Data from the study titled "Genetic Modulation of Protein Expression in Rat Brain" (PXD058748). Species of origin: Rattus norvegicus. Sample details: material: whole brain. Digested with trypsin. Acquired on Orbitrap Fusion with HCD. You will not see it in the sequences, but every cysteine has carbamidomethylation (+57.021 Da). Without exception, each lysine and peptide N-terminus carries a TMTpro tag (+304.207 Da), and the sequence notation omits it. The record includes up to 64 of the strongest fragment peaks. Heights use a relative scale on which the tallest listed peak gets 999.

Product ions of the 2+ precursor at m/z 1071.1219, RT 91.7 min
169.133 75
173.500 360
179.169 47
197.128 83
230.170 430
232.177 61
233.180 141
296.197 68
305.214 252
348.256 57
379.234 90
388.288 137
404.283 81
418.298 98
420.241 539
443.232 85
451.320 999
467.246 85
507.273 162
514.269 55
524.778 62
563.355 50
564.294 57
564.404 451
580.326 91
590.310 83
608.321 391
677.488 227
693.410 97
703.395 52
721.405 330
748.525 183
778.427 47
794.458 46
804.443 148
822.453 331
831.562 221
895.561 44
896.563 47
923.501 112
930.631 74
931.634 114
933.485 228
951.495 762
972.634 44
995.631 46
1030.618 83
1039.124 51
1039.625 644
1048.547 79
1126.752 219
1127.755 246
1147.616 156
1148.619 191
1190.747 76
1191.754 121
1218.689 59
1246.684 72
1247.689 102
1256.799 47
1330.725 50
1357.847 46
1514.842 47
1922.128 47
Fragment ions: 169.133 [PV-CO internal], 197.128 [PV internal], 296.197 [PVV internal], 305.214 [whole tag], 420.241 [b1+], 443.232 [PVVM[Oxidation] internal], 451.320 [y1+], 507.273 [b2+], 514.269 [PVVM[Oxidation]A internal], 564.404 [y2+], 580.326 [a3+], 590.310 [b3-H2O+], 608.321 [b3+], 677.488 [y3+], 693.410 [a4+], 703.395 [b4-H2O+], 721.405 [b4+], 748.525 [y4+], 794.458 [a5+], 804.443 [b5-H2O+], 822.453 [b5+], 831.562 [y5-CH4SO+], 895.561 [y5+], 896.563 [y5+ 13C], 923.501 [a6+], 930.631 [y6-CH4SO+], 933.485 [b6-H2O+], 951.495 [b6+], 1039.124 [prec-CH4SO++], 1048.547 [b7+], 1126.752 [y8-CH4SO+], 1127.755 [y8-CH4SO+ 13C], 1147.616 [b8+], 1148.619 [b8+ 13C], 1190.747 [y8+], 1218.689 [a9+], 1246.684 [b9+], 1247.689 [b9+ 13C]
What it could be:
1) DSTLTEPVVM[Oxidation]ALLK [99%]
Mods: oxidation on M10; Monoisotopic mass: 2140.2310 Da; Precursor mass error: -0.8 ppm; Explained intensity: 71%; Bond coverage: 13 of 13; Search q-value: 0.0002; Taxon: Rattus norvegicus; Order taken from the database: none